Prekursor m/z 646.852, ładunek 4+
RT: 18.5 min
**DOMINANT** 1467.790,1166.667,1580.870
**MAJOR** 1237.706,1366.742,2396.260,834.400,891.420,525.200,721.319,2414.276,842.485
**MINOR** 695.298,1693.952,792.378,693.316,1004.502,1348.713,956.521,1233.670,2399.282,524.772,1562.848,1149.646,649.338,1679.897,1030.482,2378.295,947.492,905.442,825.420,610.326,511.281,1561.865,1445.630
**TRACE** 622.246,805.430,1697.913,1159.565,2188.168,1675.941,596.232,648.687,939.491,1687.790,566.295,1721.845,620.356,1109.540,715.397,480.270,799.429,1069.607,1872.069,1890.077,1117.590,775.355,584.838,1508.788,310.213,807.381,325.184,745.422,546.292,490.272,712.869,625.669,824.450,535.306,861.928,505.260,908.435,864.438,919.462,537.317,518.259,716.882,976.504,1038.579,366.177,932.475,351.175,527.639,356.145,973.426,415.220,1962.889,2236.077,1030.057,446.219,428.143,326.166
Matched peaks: 356.145 is internal PEE, 415.220 is internal LTEA, 527.639 is y14³⁺, 535.306 is y9²⁺, 546.292 is y4, 745.422 is y6, 805.430 is y21³⁺, 842.485 is y7, 891.420 is b8, 939.491 is y8-NH3, 956.521 is y8, 1004.502 is b9, 1030.057 is y18²⁺, 1069.607 is y9, 1117.590 is b10, 1149.646 is y10-NH3, 1166.667 is y10, 1237.706 is y11, 1348.713 is y12-H2O, 1366.742 is y12, 1467.790 is y13, 1562.848 is y14-H2O, 1580.870 is y14, 1675.941 is y15-H2O, 1693.952 is y15, 2188.168 is y19, 2396.260 is y21-H2O, 2414.276 is y21
Putative peptide: VAPEEHPMLLTEAPLNPKANREK [fairly high, 90%]
Calculated monoisotopic mass: 2583.3479 Da; Intensity explained: 63%; Cleavages seen: 14 of 22; Protein: Actin, cytoplasmic 1 (Actb, Q3UBP6); Neutral mass: 2583.379 Da

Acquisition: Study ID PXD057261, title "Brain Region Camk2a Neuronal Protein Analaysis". Sampled organism(s): Mus musculus. Conditions of this sample: extract: BONCAT-labelled protein enrichment (DBCO beads). The digestion used trypsin. The instrument used was timsTOF Pro.